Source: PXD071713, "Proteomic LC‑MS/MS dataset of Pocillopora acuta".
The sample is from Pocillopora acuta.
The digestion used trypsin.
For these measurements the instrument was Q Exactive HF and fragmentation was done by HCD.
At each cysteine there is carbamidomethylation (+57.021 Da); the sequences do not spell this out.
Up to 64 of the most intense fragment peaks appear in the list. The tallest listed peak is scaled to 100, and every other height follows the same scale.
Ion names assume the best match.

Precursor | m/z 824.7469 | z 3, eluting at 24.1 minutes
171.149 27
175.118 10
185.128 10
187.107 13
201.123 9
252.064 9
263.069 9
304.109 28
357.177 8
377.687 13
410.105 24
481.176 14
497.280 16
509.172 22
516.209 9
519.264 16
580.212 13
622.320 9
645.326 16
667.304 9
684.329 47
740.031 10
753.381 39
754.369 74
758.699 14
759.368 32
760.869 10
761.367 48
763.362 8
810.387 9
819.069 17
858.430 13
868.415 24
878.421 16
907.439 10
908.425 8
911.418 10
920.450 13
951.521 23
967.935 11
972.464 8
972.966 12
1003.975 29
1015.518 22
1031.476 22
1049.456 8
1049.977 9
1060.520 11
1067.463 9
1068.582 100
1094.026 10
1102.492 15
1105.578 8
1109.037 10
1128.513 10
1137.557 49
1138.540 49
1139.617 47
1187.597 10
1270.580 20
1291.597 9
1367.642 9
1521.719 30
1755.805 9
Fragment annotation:
| m/z | ion |
|---|---|
| 175.118 | y1 +R |
| 497.280 | y4 +PQP |
| 754.369 | y6 +PC |
| 377.687 | y6^2+ |
| 868.415 | y7 +N |
| 1031.476 | y8 +Y |
| 1102.492 | y9 +A |
| 1270.580 | y11 +PA |
| 1367.642 | y12 +P |
| 684.329 | y12^2+ |
| 1521.719 | y14 +PG |
| 761.367 | y14^2+ |
| 1755.805 | y16 +PH |
| 878.421 | y16^2+ |
| 1003.975 | y19^2+ +GGH |
| 1060.520 | y20^2+ +I |
| 1109.037 | y21^2+ +P |
| 1137.557 | y22^2+ +G |
| 758.699 | y22^3+ |
| 951.521 | b10 |
| 1105.578 | b12 +PG |
| 171.149 | a2 |
| 819.069 | prec-NH3^3+ |
Ranked matches:
* VVGPIGGHPHPGPPAAYNPCPQPR, probability 99%
PTMs: only the fixed ones
Calculated mass: 2471.2281 Da
Precursor error: -3.7 ppm
Share of listed intensity explained: 44%
Protein: Uncharacterized protein (PMEA_00027653, A0AAU9XQI9)
Order not shown by the fragments: G6-H8, P9-H10, P11-G12, P14-A15, P19-C20, P21-P23